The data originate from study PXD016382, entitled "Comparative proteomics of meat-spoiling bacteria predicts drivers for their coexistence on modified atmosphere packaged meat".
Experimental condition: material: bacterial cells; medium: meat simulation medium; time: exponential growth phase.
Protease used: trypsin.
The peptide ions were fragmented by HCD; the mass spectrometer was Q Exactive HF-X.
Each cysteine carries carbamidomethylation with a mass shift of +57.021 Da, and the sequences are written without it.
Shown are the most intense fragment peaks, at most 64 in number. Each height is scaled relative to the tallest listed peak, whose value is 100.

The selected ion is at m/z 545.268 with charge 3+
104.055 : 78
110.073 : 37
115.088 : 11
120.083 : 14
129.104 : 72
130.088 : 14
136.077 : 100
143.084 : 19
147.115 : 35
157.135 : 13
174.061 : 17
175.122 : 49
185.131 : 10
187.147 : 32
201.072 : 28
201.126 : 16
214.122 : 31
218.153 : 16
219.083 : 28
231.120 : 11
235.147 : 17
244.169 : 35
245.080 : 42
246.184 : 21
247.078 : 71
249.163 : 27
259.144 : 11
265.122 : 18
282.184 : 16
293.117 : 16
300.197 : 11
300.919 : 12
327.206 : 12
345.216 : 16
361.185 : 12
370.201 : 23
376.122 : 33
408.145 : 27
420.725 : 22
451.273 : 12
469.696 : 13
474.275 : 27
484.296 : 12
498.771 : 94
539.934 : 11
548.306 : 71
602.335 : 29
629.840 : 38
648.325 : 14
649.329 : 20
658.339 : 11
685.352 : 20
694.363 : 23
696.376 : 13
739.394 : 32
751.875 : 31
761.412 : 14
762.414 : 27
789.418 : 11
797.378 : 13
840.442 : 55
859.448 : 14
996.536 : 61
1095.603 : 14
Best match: MDEYVGVTHQLADR - almost certain, 99%
Formula: C69H108N20O24S | Share of listed intensity explained: 62% | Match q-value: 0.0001 | Source protein: GntR family transcriptional regulator (RAK27_00955, A0AAW9JL05) | Species: Carnobacterium maltaromaticum | Order taken from the database: G6-V7, A12-D13
Annotated peaks:
104.055 : 78 <imm M>
110.073 : 37 <imm H>
115.088 : 11 <?>
120.083 : 14 <?>
129.104 : 72 <?>
130.088 : 14 <?>
136.077 : 100 <imm Y>
143.084 : 19 <?>
147.115 : 35 <?>
157.135 : 13 <internal LA-CO>
174.061 : 17 <?>
175.122 : 49 <y1>
185.131 : 10 <internal LA>
187.147 : 32 <?>
201.072 : 28 <?>
201.126 : 16 <internal VT>
214.122 : 31 <?>
218.153 : 16 <?>
219.083 : 28 <a2>
231.120 : 11 <?>
235.147 : 17 <?>
244.169 : 35 <?>
245.080 : 42 <internal DE>
246.184 : 21 <?>
247.078 : 71 <b2>
249.163 : 27 <?>
259.144 : 11 <?>
265.122 : 18 <internal EY-CO>
282.184 : 16 <?>
293.117 : 16 <internal EY>
300.197 : 11 <?>
300.919 : 12 <?>
327.206 : 12 <?>
345.216 : 16 <?>
361.185 : 12 <y3>
370.201 : 23 <y6²⁺>
376.122 : 33 <b3>
408.145 : 27 <internal DEY>
420.725 : 22 <y7²⁺>
451.273 : 12 <?>
469.696 : 13 <?>
474.275 : 27 <y4>
484.296 : 12 <?>
498.771 : 94 <y9²⁺>
539.934 : 11 <?>
548.306 : 71 <y10²⁺>
602.335 : 29 <y5>
629.840 : 38 <y11²⁺>
648.325 : 14 <?>
649.329 : 20 <?>
658.339 : 11 <?>
685.352 : 20 <y12-H2O²⁺>
694.363 : 23 <y12²⁺>
696.376 : 13 <?>
739.394 : 32 <y6>
751.875 : 31 <y13²⁺>
761.412 : 14 <?>
762.414 : 27 <?>
789.418 : 11 <?>
797.378 : 13 <?>
840.442 : 55 <y7>
859.448 : 14 <?>
996.536 : 61 <y9>
1095.603 : 14 <y10>
Likely also present: AAALLAESDVK, charge 2, m/z 544.31; its peaks: b2 (143.084), y1 (147.115), b3 (214.122), y2 (246.184), b4 (327.206), y6 (648.325), y7 (761.412)